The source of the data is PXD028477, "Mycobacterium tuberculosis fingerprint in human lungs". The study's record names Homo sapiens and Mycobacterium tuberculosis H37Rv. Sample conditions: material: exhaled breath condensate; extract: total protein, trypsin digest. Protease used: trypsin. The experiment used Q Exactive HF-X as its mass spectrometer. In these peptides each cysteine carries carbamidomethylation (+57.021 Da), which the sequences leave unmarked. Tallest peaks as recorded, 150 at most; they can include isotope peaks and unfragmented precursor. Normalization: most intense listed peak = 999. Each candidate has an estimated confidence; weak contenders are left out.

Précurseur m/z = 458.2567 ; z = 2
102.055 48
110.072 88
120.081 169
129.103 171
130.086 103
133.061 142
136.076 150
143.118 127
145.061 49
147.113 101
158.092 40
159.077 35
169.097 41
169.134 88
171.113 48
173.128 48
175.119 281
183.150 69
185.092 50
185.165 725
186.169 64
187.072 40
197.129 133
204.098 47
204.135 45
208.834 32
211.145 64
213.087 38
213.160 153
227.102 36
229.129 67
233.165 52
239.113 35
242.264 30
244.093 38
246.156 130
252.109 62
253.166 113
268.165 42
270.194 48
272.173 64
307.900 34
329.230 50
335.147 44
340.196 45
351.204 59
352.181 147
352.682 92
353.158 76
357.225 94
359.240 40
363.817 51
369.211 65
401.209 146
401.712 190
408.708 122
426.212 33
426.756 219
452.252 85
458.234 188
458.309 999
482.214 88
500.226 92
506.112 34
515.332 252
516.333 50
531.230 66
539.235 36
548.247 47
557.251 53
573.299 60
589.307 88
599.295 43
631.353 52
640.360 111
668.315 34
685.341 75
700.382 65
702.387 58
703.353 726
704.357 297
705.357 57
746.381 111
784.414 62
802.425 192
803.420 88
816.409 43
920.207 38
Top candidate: IVGGHTFGK
P(correct): 99%
Modified residues: none
Calculated monoisotopic mass: 914.4974 Da
Mass error: +1.6 ppm
Share of listed intensity explained: 40%
Backbone bonds with an ion: 7 of 8
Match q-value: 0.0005
Organism: Mycobacterium tuberculosis
Order not shown by the fragments: none
Peak assignments:
703.353: y7
185.165: a2
704.357: y7 isotope
802.425: y8
401.712: y8++
129.103: y1-H2O
120.081: immonium F
213.160: b2
352.181: y7++
130.086: y1-NH3
147.113: y1
352.682: y7++ isotope
589.307: y5
110.072: immonium H
452.252: y4
353.158: GGHT internal
685.341: y7-H2O
186.169: a2 isotope
784.414: y8-H2O
252.109: GGH internal
351.204: y3
705.357: y7 2nd isotope
204.135: y2